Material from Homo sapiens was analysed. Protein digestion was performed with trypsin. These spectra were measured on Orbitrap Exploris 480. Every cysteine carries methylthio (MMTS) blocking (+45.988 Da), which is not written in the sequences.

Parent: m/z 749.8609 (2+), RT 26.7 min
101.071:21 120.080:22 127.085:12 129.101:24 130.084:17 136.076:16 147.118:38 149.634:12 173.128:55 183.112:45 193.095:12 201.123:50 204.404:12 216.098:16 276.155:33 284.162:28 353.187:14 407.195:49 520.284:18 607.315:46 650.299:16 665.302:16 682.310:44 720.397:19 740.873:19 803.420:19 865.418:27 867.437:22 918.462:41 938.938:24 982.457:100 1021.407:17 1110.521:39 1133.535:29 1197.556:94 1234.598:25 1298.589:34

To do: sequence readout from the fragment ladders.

At charge 2+, a precursor m/z of 749.8609 gives a neutral mass of 1497.707 Da.

y ladder, read from the C-terminal end, beginning with water plus a proton (19.018):
y2 276.155: +257.137 = tentatively E + K, or R + T, order unknown
y3 407.195: +131.040 = M
y4 520.284: +113.089 = L/I
y5 607.315: +87.031 = S
y6 720.397: +113.082 = L/I
y7 867.437: +147.040 = M(+15.99)
y8 982.457: +115.020 = D
y9 1110.521: +128.064 = Q
y10 1197.556: +87.035 = S
y11 1298.589: +101.033 = T
Remaining mass between the last y ion and MH+: 200.13 = tentatively L/I + S, or T + V, order unknown

From these steps alone: {200.13}TSQDM[Oxidation]LSLM{257.137}. L = Leu or Ile.

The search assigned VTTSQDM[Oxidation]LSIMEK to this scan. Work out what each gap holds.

- VT: calculated 200.116, observed 200.13
- EK: calculated 257.138, observed 257.137
Its calculated mass is 1497.705 Da, and the precursor gives 1497.707.

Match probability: 0.99
Peaks accounted for: 101.07 (imm(Q)) | 129.10 (y1-H2O) | 130.08 (y1-NH3) | 173.13 (a2) | 183.11 (b2-H2O) | 201.12 (b2) | 216.10 (int(SQ)) | 276.16 (y2) | 284.16 (b3-H2O) | 407.20 (y3) | 520.28 (y4) | 607.32 (y5) | 720.40 (y6) | 867.44 (y7) | 918.46 (y8-CH4SO) | 982.46 (y8) | 1110.52 (y9) | 1197.56 (y10) | 1234.60 (y11-CH4SO) | 1298.59 (y11)